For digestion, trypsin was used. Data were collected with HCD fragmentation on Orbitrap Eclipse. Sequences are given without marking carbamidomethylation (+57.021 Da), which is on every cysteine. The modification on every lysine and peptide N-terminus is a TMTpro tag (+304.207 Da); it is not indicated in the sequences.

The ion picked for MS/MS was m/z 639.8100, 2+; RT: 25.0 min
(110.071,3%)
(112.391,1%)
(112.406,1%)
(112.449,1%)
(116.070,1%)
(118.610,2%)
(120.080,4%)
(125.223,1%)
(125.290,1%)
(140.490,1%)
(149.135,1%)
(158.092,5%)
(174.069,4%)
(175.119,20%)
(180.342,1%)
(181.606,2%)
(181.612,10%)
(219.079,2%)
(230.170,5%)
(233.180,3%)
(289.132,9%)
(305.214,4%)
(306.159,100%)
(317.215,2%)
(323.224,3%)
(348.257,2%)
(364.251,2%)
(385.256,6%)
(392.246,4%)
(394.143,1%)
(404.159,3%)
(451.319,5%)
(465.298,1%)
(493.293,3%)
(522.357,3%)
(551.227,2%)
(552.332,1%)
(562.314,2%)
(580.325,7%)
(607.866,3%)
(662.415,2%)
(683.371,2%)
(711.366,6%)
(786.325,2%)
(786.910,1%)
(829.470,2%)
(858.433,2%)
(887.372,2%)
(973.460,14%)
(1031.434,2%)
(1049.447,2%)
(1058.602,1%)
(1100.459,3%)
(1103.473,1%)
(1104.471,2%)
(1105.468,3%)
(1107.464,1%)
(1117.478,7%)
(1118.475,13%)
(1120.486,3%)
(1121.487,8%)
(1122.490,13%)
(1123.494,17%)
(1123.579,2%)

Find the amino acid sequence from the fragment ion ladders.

Precursor m/z 639.8100 at 2+ works out to 1277.605 Da neutral mass.

y series (read from the C-terminus; start 19.018, water plus a proton):
y1 175.119: +156.101 = R
y2 306.159: +131.040 = M
y? 786.325: +480.166 = unidentified residues
y? 887.372: +101.047 = T
The gap from the last y ion to the whole peptide (MH+) is 391.24, which corresponds to S with the terminal +304.21

Starting from a proton (1.007), the b series reads from the N-terminus:
b1 392.246: +391.239 = S with the terminal +304.21
b2 493.293: +101.047 = T
b3 580.325: +87.032 = S
b4 711.366: +131.041 = M
b5 858.433: +147.067 = F
b6 973.460: +115.027 = D
Remainder from the last b ion to MH+ minus water: 287.14 = a gap (could be M + R, or T + W, in either order)

The match is STSMFDMR (calculated mass 1277.607 Da).

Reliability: 0.99
Peak annotations: 175.119: y_1 | 306.159: y_2 | 786.325: y_6 | 887.372: y_7 | 392.246: b_1 | 493.293: b_2 | 580.325: b_3 | 711.366: b_4 | 858.433: b_5 | 973.460: b_6 | 158.092: y_1-NH3 | 289.132: y_2-NH3 | 404.159: y_3-NH3 | 551.227: y_4-NH3 | 562.314: b_3-H2O | 364.251: a_1 | 465.298: a_2 | 552.332: a_3 | 683.371: a_4 | 219.079: int. SM | 394.143: int. MFD | 120.080: immonium F | 305.214: tag ion